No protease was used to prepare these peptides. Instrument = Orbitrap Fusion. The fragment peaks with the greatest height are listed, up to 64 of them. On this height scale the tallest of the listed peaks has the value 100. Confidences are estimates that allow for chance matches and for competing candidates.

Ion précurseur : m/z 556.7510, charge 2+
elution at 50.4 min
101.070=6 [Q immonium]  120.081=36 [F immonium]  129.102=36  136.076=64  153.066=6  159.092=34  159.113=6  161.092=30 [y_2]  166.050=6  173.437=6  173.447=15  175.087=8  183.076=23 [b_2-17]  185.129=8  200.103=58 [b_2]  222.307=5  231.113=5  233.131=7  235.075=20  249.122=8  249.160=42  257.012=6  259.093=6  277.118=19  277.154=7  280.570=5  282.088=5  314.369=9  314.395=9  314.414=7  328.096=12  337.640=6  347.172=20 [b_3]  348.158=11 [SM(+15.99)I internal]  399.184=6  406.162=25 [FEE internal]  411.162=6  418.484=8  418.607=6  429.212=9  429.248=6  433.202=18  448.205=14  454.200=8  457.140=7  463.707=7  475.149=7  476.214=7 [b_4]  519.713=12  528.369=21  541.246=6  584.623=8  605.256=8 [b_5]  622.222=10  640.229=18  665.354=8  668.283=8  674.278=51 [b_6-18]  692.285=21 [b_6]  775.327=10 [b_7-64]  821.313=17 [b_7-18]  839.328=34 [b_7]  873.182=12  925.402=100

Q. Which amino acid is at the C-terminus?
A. Alanine (A)

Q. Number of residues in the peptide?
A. The peptide has 10 residues.

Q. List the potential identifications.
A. AQFEESM(+15.99)IAA
How sure: high, 99%

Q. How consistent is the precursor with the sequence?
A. The calculated m/z is 556.7501, so the error is +1.7 ppm.

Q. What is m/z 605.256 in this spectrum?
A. m/z: 605.256 | Ion: b_5 | Description: the first 5 residues (AQFEE), charge 1+